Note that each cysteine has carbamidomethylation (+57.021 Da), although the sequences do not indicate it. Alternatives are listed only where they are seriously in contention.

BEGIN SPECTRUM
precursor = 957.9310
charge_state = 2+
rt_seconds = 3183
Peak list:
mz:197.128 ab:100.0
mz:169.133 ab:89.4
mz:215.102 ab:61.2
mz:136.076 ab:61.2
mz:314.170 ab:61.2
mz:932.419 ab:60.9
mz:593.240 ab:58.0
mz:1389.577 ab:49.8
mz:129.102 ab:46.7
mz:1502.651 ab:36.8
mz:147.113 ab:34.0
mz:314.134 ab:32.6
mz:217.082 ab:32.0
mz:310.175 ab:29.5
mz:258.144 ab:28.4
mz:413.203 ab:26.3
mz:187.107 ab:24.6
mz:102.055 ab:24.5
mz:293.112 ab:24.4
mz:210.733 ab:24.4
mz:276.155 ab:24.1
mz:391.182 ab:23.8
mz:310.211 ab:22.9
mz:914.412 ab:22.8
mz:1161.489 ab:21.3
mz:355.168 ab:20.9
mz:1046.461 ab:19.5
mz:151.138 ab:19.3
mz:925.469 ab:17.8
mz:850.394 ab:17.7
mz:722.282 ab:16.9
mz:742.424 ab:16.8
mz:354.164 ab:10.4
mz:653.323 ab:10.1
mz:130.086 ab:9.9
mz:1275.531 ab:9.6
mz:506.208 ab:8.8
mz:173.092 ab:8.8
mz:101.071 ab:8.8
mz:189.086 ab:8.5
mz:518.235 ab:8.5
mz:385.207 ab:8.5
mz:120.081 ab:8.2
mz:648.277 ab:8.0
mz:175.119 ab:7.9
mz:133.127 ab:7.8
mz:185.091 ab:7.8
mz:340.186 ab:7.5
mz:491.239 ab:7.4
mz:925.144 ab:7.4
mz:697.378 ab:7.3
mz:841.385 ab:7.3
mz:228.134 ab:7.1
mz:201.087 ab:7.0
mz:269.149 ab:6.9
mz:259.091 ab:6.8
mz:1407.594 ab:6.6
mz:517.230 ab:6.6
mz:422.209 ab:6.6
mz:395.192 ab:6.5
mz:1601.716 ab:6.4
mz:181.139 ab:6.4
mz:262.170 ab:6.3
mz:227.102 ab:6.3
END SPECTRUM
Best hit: SEPVINNDNPLESN[+0.9840]DEK (prob. 0.99)
Modified residues: deamidation on N14
Molecular formula: C78H123N21O35
Calculated monoisotopic mass: 1913.8490 Da
Mass error: -0.8 ppm
Share of listed intensity explained: 48%
Protein match: Nuclear autoantigen Sp-100 (SP100, P23497)
Residues: 350-366
Organism: Homo sapiens
Residues whose order the peaks leave open: P10-L11
Matched peaks: imm. E (102.055), y1-H2O (129.102), y1-NH3 (130.086), y1 (147.113), a2 (189.086), b2 (217.082), y2-H2O (258.144), y2 (276.155), int. PVI (310.211), b3 (314.134), int. PLE (340.186), a4 (385.207), y3 (391.182), b4-H2O (395.192), b4 (413.203), y4 (506.208), y5 (593.240), int. PVINND (653.323), y6 (722.282), y15-NH3²⁺ (841.385), y16²⁺ (914.412), y8 (932.419), y9 (1046.461), y10 (1161.489), y11 (1275.531), y12 (1389.577), y13 (1502.651), y14 (1601.716)

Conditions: Source species: Homo sapiens. Sample conditions: material: T lymphocyte nuclei; extract: TiO2 phosphopeptide enrichment; silac mix: resting vs IL-2 stimulated 5 min. Proteins were subjected to digestion with trypsin. Fragmentation by HCD.